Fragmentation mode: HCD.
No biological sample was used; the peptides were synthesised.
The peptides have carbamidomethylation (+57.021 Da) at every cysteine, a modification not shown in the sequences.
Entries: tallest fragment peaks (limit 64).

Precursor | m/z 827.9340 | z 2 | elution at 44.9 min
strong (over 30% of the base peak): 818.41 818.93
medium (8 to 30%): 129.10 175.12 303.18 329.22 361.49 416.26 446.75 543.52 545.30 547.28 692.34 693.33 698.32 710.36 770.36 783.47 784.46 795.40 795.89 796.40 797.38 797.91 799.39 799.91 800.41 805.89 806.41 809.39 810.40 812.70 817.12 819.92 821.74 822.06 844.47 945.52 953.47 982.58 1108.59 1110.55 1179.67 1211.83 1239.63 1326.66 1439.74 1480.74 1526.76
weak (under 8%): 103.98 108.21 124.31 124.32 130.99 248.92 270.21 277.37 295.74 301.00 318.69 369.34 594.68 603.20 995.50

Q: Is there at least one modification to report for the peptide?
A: No, none to report.

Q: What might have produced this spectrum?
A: KSLSMYTWLEIQR 0.99

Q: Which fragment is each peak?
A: p-H2O^2 = 818.93, y8 = 1108.59, y12 = 1526.76, y10 = 1326.66, b6-H2O = 692.34, b10 = 1239.63, y6 = 844.47, y7 = 945.52, b6 = 710.36, y3 = 416.26, y2 = 303.18, b5 = 547.28, y4 = 545.30, y1 = 175.12, b12 = 1480.74, y11 = 1439.74, b6-NH3 = 693.33, b3 = 329.22, b9 = 1110.55

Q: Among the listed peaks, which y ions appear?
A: y1, y2, y3, y4, y6, y7, y8, y10, y11 and y12.

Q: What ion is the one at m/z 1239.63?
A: The ion observed at m/z 1239.63 is b10. It represents the first 10 residues (KSLSMYTWLE), charge 1+.

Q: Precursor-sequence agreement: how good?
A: Theoretical m/z 827.9347; mass error -0.9 ppm.

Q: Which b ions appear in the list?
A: b3, b5, b6, b9, b10 and b12.